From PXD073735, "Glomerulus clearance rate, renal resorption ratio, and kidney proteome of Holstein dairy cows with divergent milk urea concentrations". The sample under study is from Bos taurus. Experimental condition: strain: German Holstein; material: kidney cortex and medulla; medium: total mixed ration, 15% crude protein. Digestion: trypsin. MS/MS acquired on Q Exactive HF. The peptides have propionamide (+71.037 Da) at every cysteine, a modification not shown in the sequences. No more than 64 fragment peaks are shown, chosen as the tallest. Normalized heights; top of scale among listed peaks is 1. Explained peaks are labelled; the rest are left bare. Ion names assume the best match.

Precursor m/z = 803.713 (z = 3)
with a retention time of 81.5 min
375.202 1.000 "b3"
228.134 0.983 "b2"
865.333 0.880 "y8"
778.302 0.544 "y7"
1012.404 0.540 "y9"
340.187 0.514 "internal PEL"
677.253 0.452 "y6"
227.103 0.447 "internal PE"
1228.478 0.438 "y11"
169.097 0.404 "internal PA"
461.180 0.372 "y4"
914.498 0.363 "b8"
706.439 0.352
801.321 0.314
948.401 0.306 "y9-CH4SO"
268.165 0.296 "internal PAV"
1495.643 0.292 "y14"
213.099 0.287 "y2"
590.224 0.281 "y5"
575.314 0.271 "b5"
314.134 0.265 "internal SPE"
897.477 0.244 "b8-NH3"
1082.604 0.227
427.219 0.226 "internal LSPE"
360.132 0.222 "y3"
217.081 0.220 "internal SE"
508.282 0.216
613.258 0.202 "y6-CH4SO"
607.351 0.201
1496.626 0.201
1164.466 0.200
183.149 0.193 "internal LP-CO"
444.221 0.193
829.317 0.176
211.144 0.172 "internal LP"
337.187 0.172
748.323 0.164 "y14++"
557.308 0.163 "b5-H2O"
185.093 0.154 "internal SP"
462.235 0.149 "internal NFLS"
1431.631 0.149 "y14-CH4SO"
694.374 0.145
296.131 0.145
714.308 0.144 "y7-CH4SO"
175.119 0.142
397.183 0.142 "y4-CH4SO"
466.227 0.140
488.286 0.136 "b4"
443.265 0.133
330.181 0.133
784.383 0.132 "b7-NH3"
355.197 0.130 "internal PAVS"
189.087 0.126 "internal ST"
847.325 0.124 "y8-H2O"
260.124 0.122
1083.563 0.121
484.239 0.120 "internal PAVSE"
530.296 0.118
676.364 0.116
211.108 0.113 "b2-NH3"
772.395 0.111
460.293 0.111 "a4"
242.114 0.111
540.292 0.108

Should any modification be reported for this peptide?
Yes, as follows: oxidation on M20.

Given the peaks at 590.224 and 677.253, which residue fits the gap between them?
A difference of 87.029 is observed; it matches serine (S), residue mass 87.032.

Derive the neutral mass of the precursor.
2408.117 Da [(m/z − 1.00728) × 3].

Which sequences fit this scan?
LNFLSPELPAVSEFSTSETM(ox)GH (prob. 0.99)

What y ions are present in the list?
y2, y3, y4, y5, y6, y7, y8, y9, y11 and y14.